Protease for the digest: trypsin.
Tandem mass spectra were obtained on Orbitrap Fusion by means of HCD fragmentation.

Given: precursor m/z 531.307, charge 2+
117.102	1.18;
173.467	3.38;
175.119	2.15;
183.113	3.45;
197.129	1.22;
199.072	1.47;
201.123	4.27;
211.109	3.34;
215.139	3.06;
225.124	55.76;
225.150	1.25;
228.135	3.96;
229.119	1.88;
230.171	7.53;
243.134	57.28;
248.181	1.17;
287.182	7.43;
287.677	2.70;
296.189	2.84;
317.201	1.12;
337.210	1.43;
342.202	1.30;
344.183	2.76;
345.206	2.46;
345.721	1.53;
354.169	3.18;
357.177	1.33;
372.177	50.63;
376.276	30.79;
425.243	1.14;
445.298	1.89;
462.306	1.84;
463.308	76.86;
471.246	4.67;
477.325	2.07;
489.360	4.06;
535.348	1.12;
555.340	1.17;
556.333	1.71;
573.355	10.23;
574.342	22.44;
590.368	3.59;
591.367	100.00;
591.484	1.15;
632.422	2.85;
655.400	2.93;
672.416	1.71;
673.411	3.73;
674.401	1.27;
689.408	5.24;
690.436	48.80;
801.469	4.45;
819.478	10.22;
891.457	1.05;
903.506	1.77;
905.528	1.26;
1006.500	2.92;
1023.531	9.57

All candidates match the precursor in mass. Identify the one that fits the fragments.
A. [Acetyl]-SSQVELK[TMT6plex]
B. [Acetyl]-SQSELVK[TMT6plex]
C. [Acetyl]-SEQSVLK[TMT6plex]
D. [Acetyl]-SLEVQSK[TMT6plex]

Chosen: D ([Acetyl]-SLEVQSK[TMT6plex]). b and y ions with a match: 2 for A, 1 for B, 2 for C and 9 for D.

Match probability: 0.99
Fragment ions:
y3+ 591.37
y2+ 463.31
b2+ 243.13
b2-H2O+ 225.12
b3+ 372.18
y4+ 690.44
y1+ 376.28
y3-NH3+ 574.34
y3-H2O+ 573.36
y5+ 819.48
intact tag 230.17
b4+ 471.25
y5-H2O+ 801.47
int EV-CO 201.12
int VQ 228.14
y4-NH3+ 673.41
int EV-H2O 211.11
b3-H2O+ 354.17
a2+ 215.14
a3+ 344.18
y2-H2O+ 445.30
int EV 229.12
y4++ 345.72
y4-NH3++ 337.21
int EVQ 357.18
int LEV 342.20